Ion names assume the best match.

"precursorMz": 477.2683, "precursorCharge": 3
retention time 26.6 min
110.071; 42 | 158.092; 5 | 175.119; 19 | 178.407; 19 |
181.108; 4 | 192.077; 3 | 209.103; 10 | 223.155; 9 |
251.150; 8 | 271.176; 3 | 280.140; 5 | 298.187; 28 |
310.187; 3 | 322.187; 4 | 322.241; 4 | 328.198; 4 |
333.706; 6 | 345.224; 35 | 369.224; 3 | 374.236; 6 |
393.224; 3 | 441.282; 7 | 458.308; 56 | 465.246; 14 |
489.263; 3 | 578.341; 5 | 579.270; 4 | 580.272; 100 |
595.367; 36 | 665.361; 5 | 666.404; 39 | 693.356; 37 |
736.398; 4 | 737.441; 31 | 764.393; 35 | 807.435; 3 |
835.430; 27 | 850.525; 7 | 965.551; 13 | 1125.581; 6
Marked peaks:
- 580.272: b2
- 458.308: y4
- 110.071: immonium H
- 666.404: y6
- 693.356: b3
- 595.367: y5
- 764.393: b4
- 345.224: y3
- 737.441: y7
- 298.187: y5++
- 835.430: b5
- 175.119: y1
- 465.246: b1
- 965.551: y9
- 209.103: internal AH
- 223.155: internal HL-CO
- 251.150: internal HL
- 850.525: y8
- 441.282: y4-NH3
- 333.706: y6++
- 665.361: a3
- 280.140: internal AAH
- 578.341: y5-NH3
- 158.092: y1-NH3
- 322.187: internal AHL
- 736.398: a4
- 328.198: y3-NH3
- 181.108: internal AH-CO
- 369.224: y7++
- 271.176: y2-NH3
- 393.224: internal LAAH
- 807.435: a5
Peptide: [+304.2071]-C[+57.0215]DLAAHLGLR, probability 99%
Modifications: a TMTpro tag on the N-terminus and carbamidomethylation on C1
Matched intensity: 93%
Bonds covered: 8 of 9
Species: Homo sapiens
Measured neutral mass: 1428.783 Da

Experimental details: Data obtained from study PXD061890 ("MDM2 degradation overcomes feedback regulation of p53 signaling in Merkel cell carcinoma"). Organism(s): Homo sapiens. The protease used was trypsin. These are HCD spectra acquired on Orbitrap Fusion Lumos.